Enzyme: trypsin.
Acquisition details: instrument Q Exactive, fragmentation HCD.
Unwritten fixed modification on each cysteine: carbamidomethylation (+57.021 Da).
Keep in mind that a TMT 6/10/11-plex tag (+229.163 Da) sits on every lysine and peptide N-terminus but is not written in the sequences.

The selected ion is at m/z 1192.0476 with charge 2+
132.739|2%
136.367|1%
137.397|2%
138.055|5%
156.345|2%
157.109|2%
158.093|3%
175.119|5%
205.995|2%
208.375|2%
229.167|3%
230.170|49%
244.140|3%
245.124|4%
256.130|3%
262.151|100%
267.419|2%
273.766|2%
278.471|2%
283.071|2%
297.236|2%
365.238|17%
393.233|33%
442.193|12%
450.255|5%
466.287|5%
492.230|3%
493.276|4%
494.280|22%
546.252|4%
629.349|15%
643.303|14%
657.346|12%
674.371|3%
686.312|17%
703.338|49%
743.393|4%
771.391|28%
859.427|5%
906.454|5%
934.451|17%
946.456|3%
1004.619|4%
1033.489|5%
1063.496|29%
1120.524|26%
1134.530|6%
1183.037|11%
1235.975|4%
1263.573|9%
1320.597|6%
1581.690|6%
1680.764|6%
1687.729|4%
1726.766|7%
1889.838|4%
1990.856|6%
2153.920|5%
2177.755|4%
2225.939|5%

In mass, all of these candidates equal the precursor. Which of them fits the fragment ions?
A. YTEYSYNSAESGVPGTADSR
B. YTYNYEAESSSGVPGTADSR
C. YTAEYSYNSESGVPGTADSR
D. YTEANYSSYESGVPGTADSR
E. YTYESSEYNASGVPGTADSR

(B)
Totals of matched b and y ions: 11 for A, 20 for B, 11 for C, 11 for D and 13 for E.

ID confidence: 0.99
Peak labels:
175.119,y1
262.151,y2
703.338,y7
859.427,y9
946.456,y10
1033.489,y11
1120.524,y12
1320.597,y14
1726.766,y17
1990.856,y19
393.233,b1
494.280,b2
657.346,b3
771.391,b4
934.451,b5
1063.496,b6
1134.530,b7
1263.573,b8
1581.690,b12
1680.764,b13
157.109,y1-H2O
158.093,y1-NH3
244.140,y2-H2O
245.124,y2-NH3
686.312,y7-NH3
365.238,a1
466.287,a2
629.349,a3
743.393,a4
906.454,a5
1183.037,precursor-H2O++
256.130,internal-PGT
442.193,internal-PGTAD
230.170,whole tag